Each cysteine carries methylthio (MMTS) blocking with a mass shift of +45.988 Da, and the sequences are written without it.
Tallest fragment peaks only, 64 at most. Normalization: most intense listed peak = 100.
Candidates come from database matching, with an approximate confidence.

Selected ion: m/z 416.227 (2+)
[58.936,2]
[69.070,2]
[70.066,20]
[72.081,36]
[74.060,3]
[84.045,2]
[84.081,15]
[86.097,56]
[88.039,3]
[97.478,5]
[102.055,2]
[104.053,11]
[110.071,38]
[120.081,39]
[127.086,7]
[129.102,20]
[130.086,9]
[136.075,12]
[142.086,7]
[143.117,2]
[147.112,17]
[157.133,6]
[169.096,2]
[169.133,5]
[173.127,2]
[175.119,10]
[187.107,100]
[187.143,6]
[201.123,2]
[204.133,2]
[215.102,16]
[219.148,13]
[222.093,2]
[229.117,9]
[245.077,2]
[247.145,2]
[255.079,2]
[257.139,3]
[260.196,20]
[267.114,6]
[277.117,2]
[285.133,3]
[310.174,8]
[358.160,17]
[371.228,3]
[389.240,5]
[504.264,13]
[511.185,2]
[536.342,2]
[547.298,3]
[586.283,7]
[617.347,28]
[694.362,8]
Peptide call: DVLDELK (secure)
Elemental formula: C36H62N8O14
Calculated monoisotopic mass: 830.4385 Da
Explained intensity: 62%
Cleavages seen: 5 of 6
Protein: Eukaryotic translation initiation factor 2 subunit alpha (SUI2, P20459)
Protein positions: 164-170
Species: Saccharomyces cerevisiae
Order not shown by the fragments: D1-V2
Peak assignments: imm. V 72.081 | imm. E-H2O 84.045 | imm. K-NH3 84.081 | imm. L/I 86.097 | a1 88.039 | imm. E 102.055 | y1-H2O 129.102 | y1-NH3 130.086 | y1 147.112 | a2 187.107 | int. LD-CO 201.123 | b2 215.102 | int. LD 229.117 | int. DE 245.077 | y2 260.196 | b3-H2O 310.174 | int. LDE 358.160 | y3-H2O 371.228 | y3 389.240 | y4 504.264 | y5 617.347

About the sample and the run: Biological source: Saccharomyces cerevisiae. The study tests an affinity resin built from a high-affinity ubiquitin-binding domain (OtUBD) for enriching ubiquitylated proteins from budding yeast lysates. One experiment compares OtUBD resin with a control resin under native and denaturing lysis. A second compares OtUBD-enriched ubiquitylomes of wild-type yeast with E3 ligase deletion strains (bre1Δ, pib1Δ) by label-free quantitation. Conditions of this sample: material: whole cell lysate, affinity pulldown eluate; medium: YPD; time: mid-exponential phase. The proteins had been digested by trypsin. Instrument for these spectra: Q Exactive.